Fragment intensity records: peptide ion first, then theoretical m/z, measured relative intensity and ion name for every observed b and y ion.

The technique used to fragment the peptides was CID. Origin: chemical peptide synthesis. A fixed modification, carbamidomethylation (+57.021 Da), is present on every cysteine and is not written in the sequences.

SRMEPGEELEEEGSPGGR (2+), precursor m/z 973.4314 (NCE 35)
375.181 4 b3
386.215 13 y4
473.247 6 y5
504.223 46 b4
530.268 39 y6
601.276 1 b5
658.298 4 b6
659.311 31 y7
721.823 10 y14^2+
786.345 1 y15^2+
787.340 26 b7
788.353 43 y8
916.383 23 b8
917.396 18 y9
929.915 3 y17^2+
1029.467 11 b9
1030.480 27 y10
1158.510 31 b10
1159.523 41 y11
1287.552 29 b11
1288.565 22 y12
1345.587 5 y13
1416.595 31 b12
1442.639 100 y14
1473.616 7 b13
1560.648 19 b14
1571.682 4 y15
1702.722 12 y16
1771.744 6 b17

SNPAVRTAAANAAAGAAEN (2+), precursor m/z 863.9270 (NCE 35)
333.140 5 y3
370.172 1 b4
404.178 2 y4
461.199 17 y5
469.241 2 b5
470.254 2 b10^2+
527.275 2 b11^2+
532.236 27 y6
562.794 2 b12^2+
598.313 5 b13^2+
603.273 21 y7
625.342 17 b6
629.810 2 y14^2+
633.831 3 b14^2+
662.342 7 b15^2+
674.310 20 y8
679.345 3 y15^2+
697.860 14 b16^2+
714.863 2 y16^2+
726.389 11 b7
733.379 1 b17^2+
763.390 100 y17^2+
788.353 30 y9
797.426 40 b8
820.411 34 y18^2+
868.464 6 b9
930.428 19 y11
939.501 42 b10
1001.465 5 y12
1053.544 31 b11
1102.512 6 y13
1124.581 35 b12
1195.618 46 b13
1258.613 13 y14
1266.655 55 b14
1323.676 9 b15
1357.682 4 y15
1394.714 18 b16

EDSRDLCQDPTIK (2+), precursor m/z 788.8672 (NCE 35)
260.197 3 y2
361.245 2 y3
458.297 71 y4
573.324 2 y5
603.237 4 b5
659.272 3 b11^2+
666.832 100 y11^2+
701.383 2 y6
715.814 2 b12^2+
716.321 3 b6
724.346 6 y12^2+
861.413 2 y7
876.352 9 b7
974.498 5 y8
1004.410 4 b8
1089.525 2 y9
1119.437 96 b9
1317.538 3 b11
1430.622 5 b12

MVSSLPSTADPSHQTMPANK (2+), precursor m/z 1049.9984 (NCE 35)
405.180 2 b4
429.246 30 y4
518.264 7 b5
560.286 5 y5
661.334 7 y6
699.328 3 y13^2+
742.844 2 y14^2+
770.359 2 b15^2+
789.392 5 y7
791.370 55 y15^2+
803.397 2 b8
847.912 5 y16^2+
874.434 3 b9
884.406 2 b17^2+
891.428 12 y17^2+
919.924 1 b18^2+
926.451 9 y8
934.944 22 y18^2+
976.946 4 b19^2+
984.478 4 y19^2+
989.461 23 b10
1013.483 3 y9
1110.536 100 y10
1225.563 16 y11
1296.600 11 y12
1310.604 7 b13
1397.648 5 y13
1438.663 4 b14
1484.680 3 y14
1539.711 5 b15
1581.733 71 y15
1670.751 34 b16
1838.841 2 b18

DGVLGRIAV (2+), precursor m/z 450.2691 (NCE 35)
173.056 3 b2
189.123 8 y2
272.124 54 b3
302.207 4 y3
314.711 6 y6^2+
356.211 1 b7^2+
364.245 7 y7^2+
385.208 40 b4
391.730 53 b8^2+
392.756 11 y8^2+
442.230 50 b5
458.309 2 y4
515.330 59 y5
598.331 4 b6
628.414 100 y6
711.415 17 b7
782.452 27 b8
784.504 3 y8

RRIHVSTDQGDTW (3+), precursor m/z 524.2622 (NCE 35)
205.097 20 y1
306.145 24 y2
331.714 2 b5^2+
421.172 2 y3
426.294 2 b3
478.193 1 y4
483.267 43 b8^2+
547.297 14 b9^2+
575.807 14 b10^2+
606.252 4 y5
633.321 63 b11^2+
662.421 4 b5
683.845 100 b12^2+